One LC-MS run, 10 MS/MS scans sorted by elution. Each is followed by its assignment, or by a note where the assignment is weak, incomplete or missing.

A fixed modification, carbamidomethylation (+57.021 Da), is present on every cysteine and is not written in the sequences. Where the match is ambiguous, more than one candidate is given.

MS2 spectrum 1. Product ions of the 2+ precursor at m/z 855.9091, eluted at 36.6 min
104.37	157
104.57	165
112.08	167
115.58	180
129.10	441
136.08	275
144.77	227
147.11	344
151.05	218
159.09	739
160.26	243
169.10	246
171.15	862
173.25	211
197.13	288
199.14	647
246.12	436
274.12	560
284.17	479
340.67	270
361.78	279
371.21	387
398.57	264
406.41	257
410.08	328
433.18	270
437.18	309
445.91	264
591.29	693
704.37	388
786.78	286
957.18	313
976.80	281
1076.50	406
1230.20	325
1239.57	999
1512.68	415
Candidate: unassigned

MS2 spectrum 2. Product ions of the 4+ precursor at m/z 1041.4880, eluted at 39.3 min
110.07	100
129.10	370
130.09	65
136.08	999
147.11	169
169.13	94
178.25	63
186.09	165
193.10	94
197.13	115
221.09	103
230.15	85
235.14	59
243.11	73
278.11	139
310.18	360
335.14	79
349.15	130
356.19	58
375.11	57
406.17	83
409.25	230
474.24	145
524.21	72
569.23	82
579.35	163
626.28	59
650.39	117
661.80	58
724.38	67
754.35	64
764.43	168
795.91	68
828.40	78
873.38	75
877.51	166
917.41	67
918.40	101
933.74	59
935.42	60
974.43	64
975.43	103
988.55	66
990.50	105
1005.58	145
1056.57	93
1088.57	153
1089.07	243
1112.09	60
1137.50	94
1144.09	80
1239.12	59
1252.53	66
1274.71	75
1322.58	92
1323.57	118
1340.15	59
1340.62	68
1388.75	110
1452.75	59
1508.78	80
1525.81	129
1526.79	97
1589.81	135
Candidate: TKNDGAGQYGYN[Ammonia-loss]AYSNGDQPVYNIHNSM[Oxidation]VQLNAGIVYK (20%); TKNDGAGQYGYNAYSNGDQ[Ammonia-loss]PVYNIHNSM[Oxidation]VQLNAGIVYK (10%); TKNDGAGQYGYNAYSN[Ammonia-loss]GDQPVYNIHNSM[Oxidation]VQLNAGIVYK (5%)
Assigned peaks for the first candidate:
imm H: 110.07
y1-H2O: 129.10
y1-NH3: 130.09
imm Y: 136.08
y1: 147.11
int. PV-CO: 169.13
int. GQ: 186.09
int. YG-CO: 193.10
int. PV: 197.13
int. YG: 221.09
b2: 230.15
int. NAG: 243.11
int. YN: 278.11
y2: 310.18
int. GQY: 349.15
int. QLN: 356.19
int. GQYG: 406.17
y3: 409.25
int. PVYN: 474.24
y5: 579.35
y6: 650.39
int. PVYNIH: 724.38
b8-H2O: 754.35
y7: 764.43
y8: 877.51
b9-H2O: 917.41
b9-NH3: 918.40
b9: 935.42
b10-H2O: 974.43
y9-NH3: 988.55
y17²⁺: 990.50
y9: 1005.58
y19-CH4SO²⁺: 1056.57
y19²⁺: 1088.57
y19²⁺ isotope: 1089.07
b11-H2O: 1137.50
y20-NH3²⁺: 1144.09
b12: 1252.53
y12-CH4SO: 1274.71
b13: 1323.57
y13-CH4SO: 1388.75
y13: 1452.75
y14-CH4SO: 1525.81
y14: 1589.81

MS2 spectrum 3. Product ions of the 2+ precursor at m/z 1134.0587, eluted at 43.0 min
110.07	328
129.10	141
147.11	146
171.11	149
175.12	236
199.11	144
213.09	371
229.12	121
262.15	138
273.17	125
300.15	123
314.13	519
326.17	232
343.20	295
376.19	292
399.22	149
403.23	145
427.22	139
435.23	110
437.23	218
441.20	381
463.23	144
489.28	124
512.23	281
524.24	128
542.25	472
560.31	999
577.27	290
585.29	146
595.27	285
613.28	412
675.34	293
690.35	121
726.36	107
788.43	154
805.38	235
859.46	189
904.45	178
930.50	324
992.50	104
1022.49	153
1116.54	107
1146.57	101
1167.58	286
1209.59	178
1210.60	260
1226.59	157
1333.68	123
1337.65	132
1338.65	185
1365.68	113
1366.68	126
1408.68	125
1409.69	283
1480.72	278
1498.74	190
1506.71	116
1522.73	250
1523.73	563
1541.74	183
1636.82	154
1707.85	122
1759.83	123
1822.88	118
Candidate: LAPDDTLNAALM[Oxidation]KLQHNDDR (40%)
Assigned peaks:
imm H: 110.07
y1: 175.12
b5: 512.23
int. PDDTL: 542.25
a6: 585.29
b6-H2O: 595.27
b6: 613.28
b7: 726.36
y11-H2O: 1338.65
y12-H2O: 1409.69
y13-H2O: 1523.73
y13: 1541.74
y14-H2O: 1636.82

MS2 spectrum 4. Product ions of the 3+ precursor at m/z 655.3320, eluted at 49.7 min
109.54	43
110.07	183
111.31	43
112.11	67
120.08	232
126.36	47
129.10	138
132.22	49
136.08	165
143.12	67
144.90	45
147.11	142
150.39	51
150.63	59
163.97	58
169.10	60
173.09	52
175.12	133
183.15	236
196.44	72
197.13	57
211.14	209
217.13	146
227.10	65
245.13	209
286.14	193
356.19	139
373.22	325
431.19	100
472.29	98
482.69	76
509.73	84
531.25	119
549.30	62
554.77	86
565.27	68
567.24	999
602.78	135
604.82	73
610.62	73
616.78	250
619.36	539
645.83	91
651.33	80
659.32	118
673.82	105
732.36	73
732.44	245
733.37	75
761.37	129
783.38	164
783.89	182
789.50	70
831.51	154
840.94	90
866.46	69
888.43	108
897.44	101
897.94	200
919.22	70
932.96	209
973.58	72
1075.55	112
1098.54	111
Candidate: VADIPLQNEDVLFVPTR + a calcium ion in place of two protons (+37.947 Da) (site open) (90%)
Assigned peaks:
imm F: 120.08
a2: 143.12
y1: 175.12
b3: 286.14
y3-NH3: 356.19
y3: 373.22
y4: 472.29
y5: 619.36
y6: 732.44
y13²⁺: 783.38
y13²⁺ isotope: 783.89
y7: 831.51
y15-H2O²⁺: 888.43
y15²⁺: 897.44
y15²⁺ isotope: 897.94
y16²⁺: 932.96

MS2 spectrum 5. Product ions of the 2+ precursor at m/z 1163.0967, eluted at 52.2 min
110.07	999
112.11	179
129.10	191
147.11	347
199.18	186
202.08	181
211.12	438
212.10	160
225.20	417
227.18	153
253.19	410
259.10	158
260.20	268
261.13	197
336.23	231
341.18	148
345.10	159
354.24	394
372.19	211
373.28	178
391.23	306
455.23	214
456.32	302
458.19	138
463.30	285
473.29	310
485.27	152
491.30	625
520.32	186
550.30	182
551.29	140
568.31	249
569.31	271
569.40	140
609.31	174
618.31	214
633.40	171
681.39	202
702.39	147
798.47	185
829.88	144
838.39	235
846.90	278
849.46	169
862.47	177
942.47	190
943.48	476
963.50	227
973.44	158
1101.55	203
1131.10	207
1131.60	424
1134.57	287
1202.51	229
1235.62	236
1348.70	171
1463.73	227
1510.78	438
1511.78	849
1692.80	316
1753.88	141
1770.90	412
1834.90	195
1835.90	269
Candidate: [Delta:H(2)C(2)]-IITHPNFNGNTLDNDIM[Oxidation]LIK (65%)
Assigned peaks:
imm H: 110.07
a1: 112.11
y1-H2O: 129.10
y1: 147.11
int. LI-CO: 199.18
int. PN: 212.10
a2: 225.20
int. LI: 227.18
b2: 253.19
y2: 260.20
int. IM[Oxidation]: 261.13
b3-H2O: 336.23
int. DND: 345.10
b3: 354.24
y3: 373.28
y4-CH4SO: 456.32
int. LDND: 458.19
a4: 463.30
b4-H2O: 473.29
b4: 491.30
y4: 520.32
y5-CH4SO: 569.40
b11-H2O²⁺: 609.31
b11²⁺: 618.31
y5: 633.40
b6: 702.39
y7-CH4SO: 798.47
b15-NH3²⁺: 838.39
b15²⁺: 846.90
b7: 849.46
y7: 862.47
b8: 963.50
p-CH4SO²⁺: 1131.10
p-CH4SO²⁺ isotope: 1131.60
b10: 1134.57
b11: 1235.62
b12: 1348.70
b13: 1463.73
b15: 1692.80
y16-CH4SO: 1770.90
y16: 1834.90
y16 isotope: 1835.90

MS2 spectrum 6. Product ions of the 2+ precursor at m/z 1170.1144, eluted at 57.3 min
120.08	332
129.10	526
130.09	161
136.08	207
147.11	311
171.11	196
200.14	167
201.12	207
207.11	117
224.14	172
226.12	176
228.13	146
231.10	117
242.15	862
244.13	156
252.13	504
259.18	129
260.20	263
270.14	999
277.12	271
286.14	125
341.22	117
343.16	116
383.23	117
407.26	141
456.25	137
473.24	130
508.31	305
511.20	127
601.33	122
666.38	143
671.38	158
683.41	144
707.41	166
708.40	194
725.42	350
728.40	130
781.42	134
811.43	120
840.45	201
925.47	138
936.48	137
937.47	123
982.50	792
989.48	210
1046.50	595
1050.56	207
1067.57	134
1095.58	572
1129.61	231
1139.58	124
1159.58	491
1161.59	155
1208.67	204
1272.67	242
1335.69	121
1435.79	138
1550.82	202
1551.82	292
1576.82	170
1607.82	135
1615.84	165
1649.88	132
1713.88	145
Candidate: [Acetyl]-NLLDKVDNLIIGGGM[Oxidation]GYTFIK (80%); NLLDK[Acetyl]VDNLIIGGGM[Oxidation]GYTFIK (5%)
Protein's organism: Prevotella intermedia
Assigned peaks for the first candidate:
imm F: 120.08
y1-H2O: 129.10
y1-NH3: 130.09
imm Y: 136.08
y1: 147.11
int. IG: 171.11
int. NL-CO: 200.14
int. NL: 228.13
a2: 242.15
int. DK: 244.13
b2-H2O: 252.13
y2: 260.20
b2: 270.14
int. NLI: 341.22
int. DNL: 343.16
b3: 383.23
y3: 407.26
int. DNLI: 456.25
y4: 508.31
y5: 671.38
b6-H2O: 707.41
b6: 725.42
y6: 728.40
y7-CH4SO: 811.43
b7: 840.45
y9-CH4SO: 925.47
b8-H2O: 936.48
b8-NH3: 937.47
y10-CH4SO: 982.50
y9: 989.48
y10: 1046.50
b9-NH3: 1050.56
b9: 1067.57
y11-CH4SO: 1095.58
y11: 1159.58
y12-CH4SO: 1208.67
y12: 1272.67
y14-CH4SO: 1435.79
y15-CH4SO: 1550.82
y15-CH4SO isotope: 1551.82
y16-CH4SO: 1649.88
y16: 1713.88

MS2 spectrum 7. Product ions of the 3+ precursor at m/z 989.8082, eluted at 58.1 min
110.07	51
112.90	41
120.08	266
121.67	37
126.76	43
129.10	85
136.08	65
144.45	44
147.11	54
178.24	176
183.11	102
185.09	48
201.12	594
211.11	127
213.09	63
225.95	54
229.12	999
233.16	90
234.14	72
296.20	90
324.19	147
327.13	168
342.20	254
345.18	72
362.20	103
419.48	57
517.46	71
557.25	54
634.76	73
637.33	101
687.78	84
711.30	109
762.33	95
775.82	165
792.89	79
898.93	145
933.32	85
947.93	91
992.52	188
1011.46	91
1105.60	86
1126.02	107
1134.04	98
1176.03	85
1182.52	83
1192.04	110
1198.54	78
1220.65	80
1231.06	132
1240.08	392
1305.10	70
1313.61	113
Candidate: EVIFPDNLENPDEVVNIGVQAFQQSK and a potassium ion in place of a proton (+37.956 Da), position not fixed by the fragments (40%)
Assigned peaks:
imm F: 120.08
y1-H2O: 129.10
y1: 147.11
int. PD-CO: 185.09
a2: 201.12
b2-H2O: 211.11
int. PD: 213.09
b2: 229.12
y2: 234.14
b3-H2O: 324.19
int. PDN: 327.13
b3: 342.20
y3-NH3: 345.18
y3: 362.20
y5: 637.33
y14²⁺: 792.89
y16²⁺: 898.93
y9: 992.52
y18-H2O²⁺: 1011.46
y10: 1105.60
y20²⁺: 1134.04
y22-H2O²⁺: 1231.06
y22²⁺: 1240.08
y23-NH3²⁺: 1305.10
y23²⁺: 1313.61

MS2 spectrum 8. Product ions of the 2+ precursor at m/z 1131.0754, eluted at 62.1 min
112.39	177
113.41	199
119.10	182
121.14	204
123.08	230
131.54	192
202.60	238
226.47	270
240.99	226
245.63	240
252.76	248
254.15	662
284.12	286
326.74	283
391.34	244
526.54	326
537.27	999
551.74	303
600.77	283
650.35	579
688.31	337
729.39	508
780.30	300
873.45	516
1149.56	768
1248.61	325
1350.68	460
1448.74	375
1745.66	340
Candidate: [Delta:H(2)C(2)]-LNPADLYVTVFEGSPSEGIAR (40%)
Assigned peaks:
b2: 254.15
int. PAD: 284.12
b5: 537.27
b6: 650.35
y7: 729.39
y9: 873.45
y11: 1149.56
y14: 1448.74

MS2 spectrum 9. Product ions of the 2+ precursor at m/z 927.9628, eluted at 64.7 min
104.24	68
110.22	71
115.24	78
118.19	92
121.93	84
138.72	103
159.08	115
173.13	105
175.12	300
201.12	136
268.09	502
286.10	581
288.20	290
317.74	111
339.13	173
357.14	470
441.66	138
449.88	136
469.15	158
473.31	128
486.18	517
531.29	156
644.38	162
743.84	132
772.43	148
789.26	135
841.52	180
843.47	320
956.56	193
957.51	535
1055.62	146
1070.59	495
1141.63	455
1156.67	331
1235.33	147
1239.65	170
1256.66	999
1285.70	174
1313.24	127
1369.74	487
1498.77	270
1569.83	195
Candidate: [Acetyl]-DQAEIDALNAQINELR (75%)
Assigned peaks:
y1: 175.12
b2-H2O: 268.09
b2: 286.10
y2: 288.20
b3-H2O: 339.13
b3: 357.14
b4-NH3: 469.15
b4: 486.18
y4: 531.29
y5: 644.38
y6: 772.43
y7: 843.47
y8: 957.51
y9: 1070.59
y10: 1141.63
y11: 1256.66
y12: 1369.74
y13: 1498.77
y14: 1569.83

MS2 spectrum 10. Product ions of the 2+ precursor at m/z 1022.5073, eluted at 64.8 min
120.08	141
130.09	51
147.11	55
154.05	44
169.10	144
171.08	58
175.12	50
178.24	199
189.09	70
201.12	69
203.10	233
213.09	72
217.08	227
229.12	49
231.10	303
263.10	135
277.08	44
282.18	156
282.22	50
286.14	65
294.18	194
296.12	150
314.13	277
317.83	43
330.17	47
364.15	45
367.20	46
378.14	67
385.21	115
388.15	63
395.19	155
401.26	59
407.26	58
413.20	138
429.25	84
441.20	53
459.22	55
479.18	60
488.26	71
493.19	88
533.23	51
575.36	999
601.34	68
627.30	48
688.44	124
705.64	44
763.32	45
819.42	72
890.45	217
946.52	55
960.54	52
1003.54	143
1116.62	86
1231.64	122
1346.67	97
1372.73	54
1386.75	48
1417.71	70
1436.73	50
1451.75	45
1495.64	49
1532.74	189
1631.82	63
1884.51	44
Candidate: [Delta:H(2)C(2)]-EGTVVDADDLIASMIQNAR (90%)
Monoisotopic mass: 2042.9943 Da | Mass error: +2.8 ppm | Protein's organism: Prevotella intermedia | Residues whose order the peaks leave open: E1-G2, S13-M14, Q16-A18
Assigned peaks:
y1: 175.12
b2: 213.09
a3: 286.14
b3-H2O: 296.12
b3: 314.13
a4: 385.21
b4-H2O: 395.19
b4: 413.20
y4: 488.26
y5: 601.34
b6: 627.30
y7: 819.42
y8: 890.45
y9: 1003.54
y10: 1116.62
y11: 1231.64
y12: 1346.67
y13: 1417.71
y14: 1532.74
y15: 1631.82

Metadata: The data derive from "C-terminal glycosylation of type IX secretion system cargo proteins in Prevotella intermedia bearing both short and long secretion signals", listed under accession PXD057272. The sample under study is from Prevotella intermedia ATCC 25611 = DSM 20706. The protease used was trypsin. Note that the instrument was Orbitrap Fusion Lumos.